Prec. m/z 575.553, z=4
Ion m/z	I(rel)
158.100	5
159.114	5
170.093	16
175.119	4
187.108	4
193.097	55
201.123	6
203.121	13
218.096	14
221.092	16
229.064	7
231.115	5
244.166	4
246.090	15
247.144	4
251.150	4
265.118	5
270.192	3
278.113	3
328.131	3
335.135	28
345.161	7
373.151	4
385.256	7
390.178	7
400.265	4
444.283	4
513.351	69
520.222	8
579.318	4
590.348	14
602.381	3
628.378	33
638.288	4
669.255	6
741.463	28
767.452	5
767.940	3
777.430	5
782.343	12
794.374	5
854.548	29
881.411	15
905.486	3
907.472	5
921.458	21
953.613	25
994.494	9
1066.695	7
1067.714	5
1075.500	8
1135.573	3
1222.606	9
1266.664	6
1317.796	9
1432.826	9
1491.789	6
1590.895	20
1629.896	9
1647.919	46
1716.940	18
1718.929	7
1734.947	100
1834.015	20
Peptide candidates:
1. GYNMVSGGTDNHLVLLDLRPK (confidence 0.99)
Calculated monoisotopic mass: 2298.1791 Da
Intensity explained: 72%
Backbone bonds with an ion: 17 of 20
Protein: glycine hydroxymethyltransferase (NEMVEDRAFT_v1g184037, A7S060)
Residues: 359-379
Protein's organism: Nematostella vectensis
Neutral mass: 2298.183 Da
Residues the ladder does not order: G1-Y2, G8-T9, P20-K21
Assignments: 159.114 = int. VS-CO, 187.108 = int. VS, 193.097 = a2, 203.121 = int. MV-CO, 218.096 = int. NM-CO, 221.092 = b2, 231.115 = int. MV, 244.166 = y2, 246.090 = int. NM, 251.150 = int. HL, 270.192 = int. LR, 278.113 = int. YN, 335.135 = b3, 345.161 = int. NMV, 400.265 = y3, 513.351 = y4, 602.381 = y10++, 628.378 = y5, 741.463 = y6, 854.548 = y7, 953.613 = y8, 1066.695 = y9, 1317.796 = y11, 1432.826 = y12, 1590.895 = y14, 1629.896 = y15-H2O, 1647.919 = y15, 1716.940 = y16-H2O, 1734.947 = y16, 1834.015 = y17

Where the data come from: Species sampled: Nematostella vectensis. Digest: trypsin. Note that the instrument was Q Exactive. Fragment peaks have been charge-reduced to 1+ wherever their charge could be determined.